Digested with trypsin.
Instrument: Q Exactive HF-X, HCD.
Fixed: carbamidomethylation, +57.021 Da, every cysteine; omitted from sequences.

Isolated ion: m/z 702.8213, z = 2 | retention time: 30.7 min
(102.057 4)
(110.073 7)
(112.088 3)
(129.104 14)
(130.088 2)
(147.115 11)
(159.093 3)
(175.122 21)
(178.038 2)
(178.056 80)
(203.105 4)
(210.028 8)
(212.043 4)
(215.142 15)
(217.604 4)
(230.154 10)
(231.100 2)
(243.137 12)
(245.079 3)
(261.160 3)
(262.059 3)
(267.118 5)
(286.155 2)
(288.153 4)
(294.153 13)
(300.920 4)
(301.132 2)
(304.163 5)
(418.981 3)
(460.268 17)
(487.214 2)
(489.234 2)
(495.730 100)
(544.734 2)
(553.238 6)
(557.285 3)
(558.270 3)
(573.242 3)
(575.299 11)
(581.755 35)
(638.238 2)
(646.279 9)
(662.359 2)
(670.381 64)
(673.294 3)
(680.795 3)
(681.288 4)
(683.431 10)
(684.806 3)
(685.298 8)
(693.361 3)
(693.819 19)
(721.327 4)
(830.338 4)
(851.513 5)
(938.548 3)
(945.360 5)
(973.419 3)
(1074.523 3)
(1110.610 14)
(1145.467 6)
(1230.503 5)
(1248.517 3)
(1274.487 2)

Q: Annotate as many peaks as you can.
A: 175.122: y(1) +R | 304.163: y(2) +E | 460.268: y(3) +R | 575.299: y(4) +D | 495.730: y(8)++ | 553.238: y(9)++ +D | 581.755: y(10)++ +G | 646.279: y(11)++ +E | 243.137: b(2) +IE | 830.338: b(8) | 945.360: b(9) +D | 1230.503: b(11) +RE | 286.155: y(2)-H2O | 557.285: y(4)-H2O | 558.270: y(4)-NH3 | 673.294: y(5)-NH3 | 973.419: y(8)-NH3 | 487.214: y(8)-NH3++ | 544.734: y(9)-NH3++ | 1145.467: y(10)-NH3 | 573.242: y(10)-NH3++ | 1274.487: y(11)-NH3 | 215.142: a(2) | 693.819: prec-H2O++ | 301.132: int(GGW) | 102.057: E immonium | 112.088: R-NH3 immonium | 159.093: W immonium

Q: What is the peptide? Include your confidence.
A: {"IEGDGGWDDRER": 0.99}

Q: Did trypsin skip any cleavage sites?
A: It contains 1, located after R10.

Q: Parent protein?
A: HD domain-containing protein (CKN69_08850, A0A2R7ZVI9, Carnobacterium divergens), residues 90 to 101.

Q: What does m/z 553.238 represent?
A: Assignment for m/z 553.238: y(9)++, i.e. the last 9 residues (DGGWDDRER), charge 2+.

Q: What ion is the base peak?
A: The peak at m/z 495.730 is the ion y(8)++, which here means the last 8 residues (GGWDDRER), charge 2+.